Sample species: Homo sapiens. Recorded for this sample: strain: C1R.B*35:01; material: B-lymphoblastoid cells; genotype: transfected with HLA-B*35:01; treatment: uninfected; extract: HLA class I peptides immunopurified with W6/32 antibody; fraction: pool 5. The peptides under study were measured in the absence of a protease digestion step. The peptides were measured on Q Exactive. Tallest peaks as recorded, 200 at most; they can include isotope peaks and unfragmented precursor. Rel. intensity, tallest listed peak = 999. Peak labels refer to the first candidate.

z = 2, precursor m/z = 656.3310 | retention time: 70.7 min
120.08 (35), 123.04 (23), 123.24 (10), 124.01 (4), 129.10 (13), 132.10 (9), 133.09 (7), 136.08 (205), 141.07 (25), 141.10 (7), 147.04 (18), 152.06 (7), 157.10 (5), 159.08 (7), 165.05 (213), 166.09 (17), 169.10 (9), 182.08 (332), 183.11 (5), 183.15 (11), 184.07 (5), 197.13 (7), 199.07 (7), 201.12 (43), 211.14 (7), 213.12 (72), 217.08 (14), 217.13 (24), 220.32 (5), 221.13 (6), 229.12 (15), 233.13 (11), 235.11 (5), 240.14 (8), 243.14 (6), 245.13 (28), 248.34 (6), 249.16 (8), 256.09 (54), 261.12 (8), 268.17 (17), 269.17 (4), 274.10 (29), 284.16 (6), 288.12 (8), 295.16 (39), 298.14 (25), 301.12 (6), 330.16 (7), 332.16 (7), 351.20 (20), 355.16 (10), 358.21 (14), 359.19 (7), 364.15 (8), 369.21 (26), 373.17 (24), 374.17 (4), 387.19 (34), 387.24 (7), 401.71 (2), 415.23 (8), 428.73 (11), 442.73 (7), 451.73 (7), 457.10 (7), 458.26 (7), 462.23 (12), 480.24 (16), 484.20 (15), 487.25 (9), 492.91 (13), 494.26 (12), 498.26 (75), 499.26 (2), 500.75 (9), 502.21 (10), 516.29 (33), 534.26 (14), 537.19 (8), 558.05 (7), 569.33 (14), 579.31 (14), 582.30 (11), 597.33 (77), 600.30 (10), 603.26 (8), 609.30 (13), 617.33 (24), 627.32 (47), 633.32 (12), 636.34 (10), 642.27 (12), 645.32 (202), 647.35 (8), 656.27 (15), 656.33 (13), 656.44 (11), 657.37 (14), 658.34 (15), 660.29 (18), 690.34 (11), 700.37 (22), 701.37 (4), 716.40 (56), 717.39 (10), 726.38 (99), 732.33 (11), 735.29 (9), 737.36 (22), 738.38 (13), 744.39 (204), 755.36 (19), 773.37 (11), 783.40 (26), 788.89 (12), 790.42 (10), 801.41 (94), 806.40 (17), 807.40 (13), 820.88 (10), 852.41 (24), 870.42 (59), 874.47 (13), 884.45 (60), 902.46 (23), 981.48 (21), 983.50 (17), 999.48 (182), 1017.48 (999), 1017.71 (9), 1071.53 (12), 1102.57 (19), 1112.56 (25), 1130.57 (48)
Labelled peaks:
ion	m/z
y(1) +Y	182.08
y(2) +I	295.16
b(2) +FP	245.13
b(3) +L	358.21
b(4) +G	415.23
b(5) +T	516.29
b(6) +E	645.32
b(7) +V	744.39
b(8) +G	801.41
b(9) +T	902.46
b(10) +D	1017.48
b(11) +I	1130.57
b(6)-H2O	627.32
b(7)-H2O	726.38
b(8)-H2O	783.40
b(9)-H2O	884.45
b(10)-H2O	999.48
b(11)-H2O	1112.56
a(2)	217.13
a(4)	387.24
a(6)	617.33
a(7)	716.40
a(9)	874.47
a(11)	1102.57
prec++	656.33
VG-CO internal	129.10
GT-H2O internal	141.07
VG internal	157.10
GT internal	159.08
PL-CO internal	183.15
TD-H2O internal	199.07
EV-CO internal	201.12
PL internal	211.14
TD internal	217.08
EV internal	229.12
GTD-H2O internal	256.09
PLG internal	268.17
GTD internal	274.10
GTE internal	288.12
TEV internal	330.16
PLGT internal	369.21
VGTD internal	373.17
GTEV internal	387.19
PLGTEV internal	597.33
immonium F	120.08
immonium Y	136.08
PLG internal M+1	269.17
VGTD internal M+1	374.17
Ranked matches:
  FPLGTEVGTDIY, probability 0.95
Theoretical neutral mass: 1310.6394 Da
Precursor mass error: +6.1 ppm
Intensity explained: 71%
Cleavages seen: 10 of 11
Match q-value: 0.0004
Protein's organism: Homo sapiens
Neutral mass: 1310.647 Da
Order taken from the database: F1-P2